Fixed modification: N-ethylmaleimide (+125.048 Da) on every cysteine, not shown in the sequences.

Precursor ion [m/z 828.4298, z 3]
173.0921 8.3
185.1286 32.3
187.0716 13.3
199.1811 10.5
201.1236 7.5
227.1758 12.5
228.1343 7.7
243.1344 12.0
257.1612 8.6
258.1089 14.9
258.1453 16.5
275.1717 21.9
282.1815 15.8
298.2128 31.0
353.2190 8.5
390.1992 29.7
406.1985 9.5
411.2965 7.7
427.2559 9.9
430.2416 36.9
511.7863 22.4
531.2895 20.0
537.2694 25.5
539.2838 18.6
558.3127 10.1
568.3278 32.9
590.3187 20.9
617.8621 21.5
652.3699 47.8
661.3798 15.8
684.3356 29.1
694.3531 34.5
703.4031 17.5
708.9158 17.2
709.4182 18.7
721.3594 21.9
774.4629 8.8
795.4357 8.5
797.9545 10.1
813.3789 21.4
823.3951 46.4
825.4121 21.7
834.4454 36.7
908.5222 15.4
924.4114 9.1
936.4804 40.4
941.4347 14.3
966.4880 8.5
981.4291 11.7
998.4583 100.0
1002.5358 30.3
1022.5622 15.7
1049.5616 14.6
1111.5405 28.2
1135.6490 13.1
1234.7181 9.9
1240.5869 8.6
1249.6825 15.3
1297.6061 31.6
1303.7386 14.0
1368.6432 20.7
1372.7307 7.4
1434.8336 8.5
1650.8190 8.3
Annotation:
  275.1717 y2
  390.1992 y3
  537.2694 y4
  684.3356 y5
  813.3789 y6
  941.4347 y7
  998.4583 y8
  1111.5405 y9
  1240.5869 y10
  1297.6061 y11
  1368.6432 y12
  825.4121 y15++
  185.1286 b2
  298.2128 b3
  411.2965 b4
  703.4031 b6
  834.4454 b7
  1002.5358 b9
  1372.7307 b13
  257.1612 y2-H2O
  258.1453 y2-NH3
  924.4114 y7-NH3
  981.4291 y8-NH3
  187.0716 GQ[Deamidated] internal
  199.1811 II-CO internal
  227.1758 II internal
  243.1344 IE internal
  258.1089 QE internal
  282.1815 PAL internal
  353.2190 PALA internal
  406.1985 IEY internal
  427.2559 AIIE internal
  539.2838 PALAGQ[Deamidated] internal
Possible identities:
* LAIIEYMPALAGQ[Deamidated]LGQEFFDQK (0.90)
Formula: C115H175N25O34S; Monoisotopic mass: 2482.2454 Da; Cleavages seen: 17 of 21; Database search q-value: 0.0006; Protein match: Serine/threonine-protein phosphatase PP2A 65 kDa regulatory subunit (Pp2A-29B, P36179); Residues: 423-444; Measured neutral mass: 2482.268 Da; Order not shown by the fragments: L1-A2, E5-Y6, P8-A9, Q21-K22

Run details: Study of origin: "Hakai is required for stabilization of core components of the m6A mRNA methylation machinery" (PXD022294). Taxonomy: Drosophila melanogaster. The sample: strain: S2R+; material: cells; silac mix: Hakai knockdown (heavy) vs lacZ control knockdown (light), forward. Cleaved with trypsin. Spectra from Q Exactive Plus, fragmentation method HCD.